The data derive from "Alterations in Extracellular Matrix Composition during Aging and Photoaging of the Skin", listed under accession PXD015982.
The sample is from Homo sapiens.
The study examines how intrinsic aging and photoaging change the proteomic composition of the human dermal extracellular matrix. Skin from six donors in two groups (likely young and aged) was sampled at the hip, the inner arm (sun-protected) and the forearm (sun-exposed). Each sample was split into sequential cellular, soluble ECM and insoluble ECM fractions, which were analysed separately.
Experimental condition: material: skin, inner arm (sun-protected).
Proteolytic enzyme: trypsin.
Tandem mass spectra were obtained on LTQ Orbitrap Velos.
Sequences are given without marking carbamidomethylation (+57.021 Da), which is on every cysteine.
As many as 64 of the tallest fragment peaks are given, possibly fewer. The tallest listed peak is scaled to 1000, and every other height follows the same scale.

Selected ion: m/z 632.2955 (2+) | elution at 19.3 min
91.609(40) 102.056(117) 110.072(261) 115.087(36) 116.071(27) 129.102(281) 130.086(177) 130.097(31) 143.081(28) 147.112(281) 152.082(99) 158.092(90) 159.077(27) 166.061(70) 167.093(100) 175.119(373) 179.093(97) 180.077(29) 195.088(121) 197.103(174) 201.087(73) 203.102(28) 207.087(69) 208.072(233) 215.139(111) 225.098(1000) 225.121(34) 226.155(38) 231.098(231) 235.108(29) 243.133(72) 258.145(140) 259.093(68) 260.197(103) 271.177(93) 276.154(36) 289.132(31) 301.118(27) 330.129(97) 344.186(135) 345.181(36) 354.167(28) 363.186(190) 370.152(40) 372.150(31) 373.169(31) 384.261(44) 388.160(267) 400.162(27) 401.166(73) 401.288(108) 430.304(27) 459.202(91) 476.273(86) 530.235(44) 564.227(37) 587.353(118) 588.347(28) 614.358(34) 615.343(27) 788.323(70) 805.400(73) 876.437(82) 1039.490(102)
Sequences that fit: {"SHYAAEEISEK": "99%"}
Chemical formula: C54H82N14O21
Error: -1.1 ppm
Share of listed intensity explained: 65%
Cleavages seen: 8 of 10
Protein: Spectrin beta chain, non-erythrocytic 2 (SPTBN2, O15020)
Residues: 1977-1987
Protein's organism: Homo sapiens
Peak identities:
102.06,imm(E)
110.07,imm(H)
115.09,int. AA-CO
129.10,y1-H2O+
130.09,y1-NH3+
143.08,int. AA
147.11,y1+
197.10,a2+
201.09,int. AE
207.09,b2-H2O+
215.14,int. EI-CO
225.10,b2+
231.10,int. EE-CO
235.11,int. YA
243.13,int. EI
258.15,y2-H2O+
259.09,int. EE
276.15,y2+
330.13,int. AEE
345.18,y3-H2O+
363.19,y3+
370.15,b3-H2O+
388.16,b3+
401.17,int. AAEE
459.20,b4+
476.27,y4+
530.24,b5+
788.32,b7+
805.40,y7+
876.44,y8+
1039.49,y9+